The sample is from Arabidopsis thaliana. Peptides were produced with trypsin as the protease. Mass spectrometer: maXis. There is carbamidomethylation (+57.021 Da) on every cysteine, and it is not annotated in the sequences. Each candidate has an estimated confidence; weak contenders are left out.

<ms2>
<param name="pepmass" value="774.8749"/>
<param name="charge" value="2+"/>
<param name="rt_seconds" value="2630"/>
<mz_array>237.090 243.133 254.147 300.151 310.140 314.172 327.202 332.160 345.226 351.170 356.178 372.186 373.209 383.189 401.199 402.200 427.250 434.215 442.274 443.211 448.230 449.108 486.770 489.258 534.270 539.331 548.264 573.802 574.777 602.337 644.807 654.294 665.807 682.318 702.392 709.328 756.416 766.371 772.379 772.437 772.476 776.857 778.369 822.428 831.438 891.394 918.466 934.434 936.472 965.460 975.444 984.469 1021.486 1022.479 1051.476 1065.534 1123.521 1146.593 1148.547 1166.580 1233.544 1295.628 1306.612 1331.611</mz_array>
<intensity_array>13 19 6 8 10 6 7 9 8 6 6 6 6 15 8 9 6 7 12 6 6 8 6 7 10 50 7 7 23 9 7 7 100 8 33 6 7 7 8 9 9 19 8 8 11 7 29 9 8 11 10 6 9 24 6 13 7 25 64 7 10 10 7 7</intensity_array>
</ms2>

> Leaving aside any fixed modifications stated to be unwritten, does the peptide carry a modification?
No, there is none to report.

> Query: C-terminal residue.
Residue: arginine (R).

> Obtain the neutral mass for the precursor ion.
Computed: 1547.735 Da. Method: (m/z − 1.00728) × 2.

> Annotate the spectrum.
y3+ +WQR 489.258, y4+ +L 602.337, y6+ +GY 822.428, y7+ +N 936.472, y8+ +D 1051.476, y9+ +P 1148.547, y9++ 574.777, y11+ +GT 1306.612, b2+ +LE 243.133, b3+ +G 300.151, b4+ +T 401.199, y11-H2O++ 644.807, b4-H2O+ 383.189, b7-H2O+ 709.328, a4+ 373.209, prec-NH3++ 766.371

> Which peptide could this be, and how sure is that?
LEGTPDNGYLWQR
Conf.: very strong

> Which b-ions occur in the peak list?
b2, b3 and b4.

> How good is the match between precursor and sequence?
Referenced to the computed m/z of 774.8757, the error is -1.0 ppm.